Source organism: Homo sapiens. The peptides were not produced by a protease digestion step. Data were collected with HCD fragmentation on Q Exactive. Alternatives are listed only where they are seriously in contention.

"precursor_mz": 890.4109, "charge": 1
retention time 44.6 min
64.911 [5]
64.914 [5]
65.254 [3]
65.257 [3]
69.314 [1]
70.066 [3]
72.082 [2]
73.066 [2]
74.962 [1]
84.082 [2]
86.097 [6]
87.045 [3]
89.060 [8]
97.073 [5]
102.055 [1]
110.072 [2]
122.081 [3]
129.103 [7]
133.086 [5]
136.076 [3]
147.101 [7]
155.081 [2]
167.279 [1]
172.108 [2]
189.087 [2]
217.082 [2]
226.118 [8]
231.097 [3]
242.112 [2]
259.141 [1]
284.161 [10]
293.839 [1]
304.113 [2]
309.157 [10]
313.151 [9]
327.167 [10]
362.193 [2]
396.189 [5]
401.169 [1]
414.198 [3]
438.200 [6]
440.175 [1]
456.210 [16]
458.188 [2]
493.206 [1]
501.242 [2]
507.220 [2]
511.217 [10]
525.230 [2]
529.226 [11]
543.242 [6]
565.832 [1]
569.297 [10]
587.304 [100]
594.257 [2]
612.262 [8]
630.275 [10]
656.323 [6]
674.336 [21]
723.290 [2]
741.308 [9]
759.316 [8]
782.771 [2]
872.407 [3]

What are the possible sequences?
SESPGATEL
Chance of being right: 99%
Alternatives: none

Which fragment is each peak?
362.193 is y3, 587.304 is y6, 674.336 is y7, 217.082 is b2, 304.113 is b3, 401.169 is b4, 458.188 is b5, 529.226 is b6, 630.275 is b7, 759.316 is b8, 569.297 is y6-18, 656.323 is y7-18, 440.175 is b5-18, 511.217 is b6-18, 612.262 is b7-18, 741.308 is b8-18, 189.087 is a2, 872.407 is parent-18, 155.081 is int PG, 226.118 is int PGA, 231.097 is int TE, 242.112 is int SPG, 313.151 is int SPGA, 327.167 is int PGAT, 456.210 is int PGATE, 70.066 is immonium P, 86.097 is immonium L/I, 102.055 is immonium E

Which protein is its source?
Mis18-binding protein 1 (MIS18BP1, Q6P0N0), residues 539 to 547.